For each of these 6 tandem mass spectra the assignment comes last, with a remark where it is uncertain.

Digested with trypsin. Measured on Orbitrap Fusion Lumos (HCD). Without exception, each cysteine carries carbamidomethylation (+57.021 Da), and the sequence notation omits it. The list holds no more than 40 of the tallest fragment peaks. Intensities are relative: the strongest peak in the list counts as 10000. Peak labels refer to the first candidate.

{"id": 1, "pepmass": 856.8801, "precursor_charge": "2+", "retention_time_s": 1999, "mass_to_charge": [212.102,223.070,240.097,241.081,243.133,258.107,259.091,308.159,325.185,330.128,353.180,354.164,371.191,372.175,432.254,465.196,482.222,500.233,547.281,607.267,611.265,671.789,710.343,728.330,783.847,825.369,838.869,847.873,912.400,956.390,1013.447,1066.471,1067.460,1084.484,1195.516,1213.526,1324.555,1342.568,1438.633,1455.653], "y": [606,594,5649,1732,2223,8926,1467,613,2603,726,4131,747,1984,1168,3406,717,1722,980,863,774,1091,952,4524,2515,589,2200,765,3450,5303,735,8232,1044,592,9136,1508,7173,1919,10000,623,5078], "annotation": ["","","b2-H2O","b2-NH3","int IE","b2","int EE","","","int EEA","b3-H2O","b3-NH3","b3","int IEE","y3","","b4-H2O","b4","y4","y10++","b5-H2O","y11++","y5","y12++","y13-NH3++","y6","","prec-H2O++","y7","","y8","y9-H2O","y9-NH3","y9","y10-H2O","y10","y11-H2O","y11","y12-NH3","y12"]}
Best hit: Q(deam)QIEEATSDYDREK - 0.98
Modifications: deamidation on Q1
Theoretical neutral mass: 1711.7537 Da
Mass error: -4.7 ppm
Neutral mass: 1711.746 Da

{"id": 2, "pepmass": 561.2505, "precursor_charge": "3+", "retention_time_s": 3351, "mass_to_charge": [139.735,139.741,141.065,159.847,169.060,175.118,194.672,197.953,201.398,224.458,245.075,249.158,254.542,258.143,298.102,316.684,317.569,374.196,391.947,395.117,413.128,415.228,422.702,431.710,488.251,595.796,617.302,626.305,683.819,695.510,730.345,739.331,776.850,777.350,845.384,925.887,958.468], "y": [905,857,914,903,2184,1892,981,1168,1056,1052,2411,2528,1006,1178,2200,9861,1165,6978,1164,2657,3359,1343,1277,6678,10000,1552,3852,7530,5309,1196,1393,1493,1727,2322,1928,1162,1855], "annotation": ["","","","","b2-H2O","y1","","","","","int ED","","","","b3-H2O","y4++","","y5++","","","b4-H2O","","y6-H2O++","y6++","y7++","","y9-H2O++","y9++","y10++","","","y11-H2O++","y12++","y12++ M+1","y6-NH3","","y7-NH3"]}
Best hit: EGEDEFLDDW(ox)RVR - 0.70
Neutral mass: 1680.730 Da

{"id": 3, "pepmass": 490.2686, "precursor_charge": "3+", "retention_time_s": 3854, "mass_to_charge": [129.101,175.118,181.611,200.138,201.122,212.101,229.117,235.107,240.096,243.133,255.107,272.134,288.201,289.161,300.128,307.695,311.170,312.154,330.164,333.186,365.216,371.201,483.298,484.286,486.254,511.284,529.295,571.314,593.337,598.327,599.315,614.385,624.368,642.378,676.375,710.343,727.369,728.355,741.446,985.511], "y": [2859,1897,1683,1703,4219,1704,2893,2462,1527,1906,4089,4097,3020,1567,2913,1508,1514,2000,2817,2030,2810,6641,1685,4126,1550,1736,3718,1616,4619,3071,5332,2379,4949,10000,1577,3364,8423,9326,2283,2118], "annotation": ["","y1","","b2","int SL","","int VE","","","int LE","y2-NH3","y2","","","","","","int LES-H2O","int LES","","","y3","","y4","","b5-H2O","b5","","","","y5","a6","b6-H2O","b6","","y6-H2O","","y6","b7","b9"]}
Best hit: AKLESLVEDLVN(-nh3)R - 0.75
Neutral mass: 1467.784 Da

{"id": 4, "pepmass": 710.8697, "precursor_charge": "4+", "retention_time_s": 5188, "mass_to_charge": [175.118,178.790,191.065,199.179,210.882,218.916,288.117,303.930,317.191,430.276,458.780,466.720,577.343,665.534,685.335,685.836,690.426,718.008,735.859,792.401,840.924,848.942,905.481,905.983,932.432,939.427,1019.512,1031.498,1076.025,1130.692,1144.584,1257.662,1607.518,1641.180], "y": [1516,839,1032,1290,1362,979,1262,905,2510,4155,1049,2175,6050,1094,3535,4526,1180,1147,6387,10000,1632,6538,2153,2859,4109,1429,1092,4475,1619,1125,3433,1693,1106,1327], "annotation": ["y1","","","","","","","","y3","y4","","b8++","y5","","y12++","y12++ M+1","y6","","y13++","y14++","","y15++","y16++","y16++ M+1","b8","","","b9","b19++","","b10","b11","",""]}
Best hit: LKDM(ox)ALEDVLIITGELDENLFLAAR with a sodium ion in place of a proton (+21.982 Da) (unlocalised) - 0.40
Neutral mass: 2839.450 Da

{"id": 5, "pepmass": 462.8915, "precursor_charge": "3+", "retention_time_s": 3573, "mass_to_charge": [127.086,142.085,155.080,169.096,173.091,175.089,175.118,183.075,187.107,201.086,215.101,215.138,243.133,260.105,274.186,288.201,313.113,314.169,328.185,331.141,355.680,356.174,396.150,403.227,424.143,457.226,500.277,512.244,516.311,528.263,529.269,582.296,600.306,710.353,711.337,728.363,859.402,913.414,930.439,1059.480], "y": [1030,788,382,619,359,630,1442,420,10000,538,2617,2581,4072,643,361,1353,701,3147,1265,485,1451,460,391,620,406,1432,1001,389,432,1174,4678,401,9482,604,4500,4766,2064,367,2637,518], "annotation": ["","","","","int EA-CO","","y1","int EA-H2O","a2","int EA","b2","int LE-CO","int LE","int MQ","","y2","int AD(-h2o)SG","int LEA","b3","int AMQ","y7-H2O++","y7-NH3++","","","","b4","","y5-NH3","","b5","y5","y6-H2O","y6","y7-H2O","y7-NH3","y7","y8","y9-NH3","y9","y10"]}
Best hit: DVLEAMQAD(-h2o)SGIR - 0.45; or DVLEAMQADS(-h2o)GIR - 0.40
Same sequence; the site is what is uncertain.
Neutral mass: 1385.653 Da

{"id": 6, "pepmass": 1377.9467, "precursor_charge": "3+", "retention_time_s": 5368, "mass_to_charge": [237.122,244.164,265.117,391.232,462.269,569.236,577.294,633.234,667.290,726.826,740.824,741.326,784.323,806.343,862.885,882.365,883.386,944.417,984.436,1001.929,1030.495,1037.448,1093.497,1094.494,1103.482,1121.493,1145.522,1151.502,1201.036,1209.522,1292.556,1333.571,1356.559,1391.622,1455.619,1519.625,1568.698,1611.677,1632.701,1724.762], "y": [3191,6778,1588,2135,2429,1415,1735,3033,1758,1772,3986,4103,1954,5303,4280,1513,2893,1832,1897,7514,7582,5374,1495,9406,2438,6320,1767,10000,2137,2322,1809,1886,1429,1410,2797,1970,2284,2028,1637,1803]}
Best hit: not identified
Neutral mass: 4130.818 Da